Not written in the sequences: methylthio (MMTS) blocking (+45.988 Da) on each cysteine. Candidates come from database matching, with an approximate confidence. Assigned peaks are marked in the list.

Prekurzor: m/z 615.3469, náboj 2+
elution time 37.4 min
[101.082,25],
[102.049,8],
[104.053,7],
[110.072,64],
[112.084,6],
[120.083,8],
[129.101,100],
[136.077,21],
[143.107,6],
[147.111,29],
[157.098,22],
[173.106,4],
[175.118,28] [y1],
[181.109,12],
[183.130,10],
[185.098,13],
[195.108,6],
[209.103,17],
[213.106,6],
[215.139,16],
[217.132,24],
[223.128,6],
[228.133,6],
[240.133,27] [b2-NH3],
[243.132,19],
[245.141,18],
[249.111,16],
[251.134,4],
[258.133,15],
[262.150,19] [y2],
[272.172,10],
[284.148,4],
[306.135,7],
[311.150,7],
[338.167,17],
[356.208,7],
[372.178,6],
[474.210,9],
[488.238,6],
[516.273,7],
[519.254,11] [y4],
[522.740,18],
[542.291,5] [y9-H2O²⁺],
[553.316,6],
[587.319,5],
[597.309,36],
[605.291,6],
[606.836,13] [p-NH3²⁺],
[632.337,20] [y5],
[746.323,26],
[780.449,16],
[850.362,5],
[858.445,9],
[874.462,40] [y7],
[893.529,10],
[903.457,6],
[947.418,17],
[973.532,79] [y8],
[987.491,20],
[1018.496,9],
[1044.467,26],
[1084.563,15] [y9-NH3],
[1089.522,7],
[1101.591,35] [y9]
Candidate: KQVEILQESR (very high)
PTMs: none
Matched intensity: 27%
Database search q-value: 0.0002
Taxon: Gallus gallus
Residues the ladder does not order: E4-I5, Q7-E8

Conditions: The sample is from Gallus gallus. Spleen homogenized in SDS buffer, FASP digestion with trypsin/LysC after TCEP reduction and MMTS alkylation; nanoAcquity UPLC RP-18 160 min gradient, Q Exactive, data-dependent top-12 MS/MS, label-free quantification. Sample details: strain: specific-pathogen-free White Leghorn; material: spleen; time: 4 days post-infection. Protease used: trypsin. Data were collected on Q Exactive.